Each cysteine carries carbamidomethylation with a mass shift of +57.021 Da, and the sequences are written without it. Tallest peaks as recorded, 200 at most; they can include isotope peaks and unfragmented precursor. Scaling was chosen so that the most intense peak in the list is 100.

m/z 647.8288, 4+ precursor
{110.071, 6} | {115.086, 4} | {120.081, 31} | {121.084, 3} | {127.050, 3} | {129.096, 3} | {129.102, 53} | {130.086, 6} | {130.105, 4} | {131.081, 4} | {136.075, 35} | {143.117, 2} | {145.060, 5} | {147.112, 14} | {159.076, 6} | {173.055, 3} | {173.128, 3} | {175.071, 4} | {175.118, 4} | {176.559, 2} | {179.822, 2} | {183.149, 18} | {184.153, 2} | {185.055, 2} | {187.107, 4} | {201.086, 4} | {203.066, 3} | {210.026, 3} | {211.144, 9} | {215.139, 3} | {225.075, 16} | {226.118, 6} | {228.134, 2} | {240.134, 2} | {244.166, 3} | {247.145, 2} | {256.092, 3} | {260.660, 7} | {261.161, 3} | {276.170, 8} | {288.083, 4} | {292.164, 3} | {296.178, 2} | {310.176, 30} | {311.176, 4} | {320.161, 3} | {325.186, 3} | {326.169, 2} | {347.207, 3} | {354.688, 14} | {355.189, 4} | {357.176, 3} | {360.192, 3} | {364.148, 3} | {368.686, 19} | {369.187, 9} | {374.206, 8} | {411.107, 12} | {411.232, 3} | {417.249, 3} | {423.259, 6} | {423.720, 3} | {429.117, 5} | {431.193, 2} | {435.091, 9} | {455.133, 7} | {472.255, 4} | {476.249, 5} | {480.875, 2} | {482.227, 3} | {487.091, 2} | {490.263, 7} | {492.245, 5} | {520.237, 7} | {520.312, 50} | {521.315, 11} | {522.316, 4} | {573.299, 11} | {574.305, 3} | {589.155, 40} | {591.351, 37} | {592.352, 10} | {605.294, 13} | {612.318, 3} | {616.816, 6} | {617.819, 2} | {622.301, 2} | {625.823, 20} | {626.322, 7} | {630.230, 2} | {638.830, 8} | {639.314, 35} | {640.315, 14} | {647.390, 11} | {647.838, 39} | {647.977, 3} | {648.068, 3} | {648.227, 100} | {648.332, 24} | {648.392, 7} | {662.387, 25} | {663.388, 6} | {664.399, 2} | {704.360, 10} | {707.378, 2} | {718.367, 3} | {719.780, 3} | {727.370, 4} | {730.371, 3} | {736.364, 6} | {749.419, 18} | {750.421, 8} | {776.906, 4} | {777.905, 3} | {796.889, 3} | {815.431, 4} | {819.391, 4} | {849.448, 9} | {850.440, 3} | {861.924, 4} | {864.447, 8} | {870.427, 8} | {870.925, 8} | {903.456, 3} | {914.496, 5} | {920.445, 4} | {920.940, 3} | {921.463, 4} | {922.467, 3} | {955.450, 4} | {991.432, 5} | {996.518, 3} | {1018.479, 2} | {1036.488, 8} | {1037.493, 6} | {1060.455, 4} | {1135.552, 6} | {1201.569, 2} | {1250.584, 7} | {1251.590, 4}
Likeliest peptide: FKAEYPIFDKVDVN[+0.9840]GDSAAPIYK - near certain, 99%
Calculated mass: 2587.2846 Da | Error: +0.6 ppm | Matched intensity: 56% | Backbone bonds with an ion: 19 of 22 | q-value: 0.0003 | Stretches of unproven order: F1-K2, D9-V11
Fragment ions: 147.112 is y1; 310.176 is y2; 423.259 is y3; 520.312 is y4; 260.660 is y4 2+; 591.351 is y5; 296.178 is y5 2+; 662.387 is y6; 749.419 is y7; 864.447 is y8; 921.463 is y9; 1036.488 is y10; 1135.552 is y11; 1250.584 is y12; 796.889 is y15 2+; 870.427 is y16 2+; 276.170 is b2; 347.207 is b3; 476.249 is b4; 639.314 is b5; 320.161 is b5 2+; 736.364 is b6; 368.686 is b6 2+; 849.448 is b7; 996.518 is b8; 727.370 is b12 2+; 776.906 is b13 2+; 920.445 is b16 2+; 129.102 is y1-H2O; 130.086 is y1-NH3; 292.164 is y2-H2O; 423.720 is y8-H2O 2+; 903.456 is y9-H2O; 1018.479 is y10-H2O; 730.371 is y14-H2O 2+; 955.450 is b17-NH3 2+; 131.081 is internal-SA-CO; 145.060 is internal-N[+0.9840]G-CO; 159.076 is internal-SA; 173.055 is internal-N[+0.9840]G; 175.071 is internal-DS-CO; 183.149 is internal-PI-CO; 185.055 is internal-DS-H2O; 201.086 is internal-AE; 203.066 is internal-DS; 211.144 is internal-PI; 240.134 is internal-AAP; 261.161 is internal-IF; 288.083 is internal-N[+0.9840]GD; 364.148 is internal-AEY; 374.206 is internal-YPI; 490.263 is internal-FDKV; 492.245 is internal-KAEY; 120.081 is imm(F); 136.075 is imm(Y); 121.084 is imm(F) 13C; 130.105 is y1-H2O 13C; 184.153 is internal-PI-CO 13C; 311.176 is y2 13C; 369.187 is b6 2+ 13C; 521.315 is y4 13C; 522.316 is y4 13C2; 592.352 is y5 13C; 640.315 is b5 13C; 663.388 is y6 13C; 750.421 is y7 13C; 870.925 is y16 2+ 13C; 920.940 is b16 2+ 13C; 922.467 is y9 13C; 1037.493 is y10 13C; 1251.590 is y12 13C

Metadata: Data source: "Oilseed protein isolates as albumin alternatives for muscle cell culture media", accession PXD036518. Conditions of this sample: organism: Brassica napus; material: rapeseed protein isolate; extract: alkaline extraction, acid precipitation, soluble at pH 7.2, ultrafiltration 3 kDa. Digestion enzyme: trypsin. The peptide ions were fragmented by HCD; the mass spectrometer was Orbitrap Exploris 480.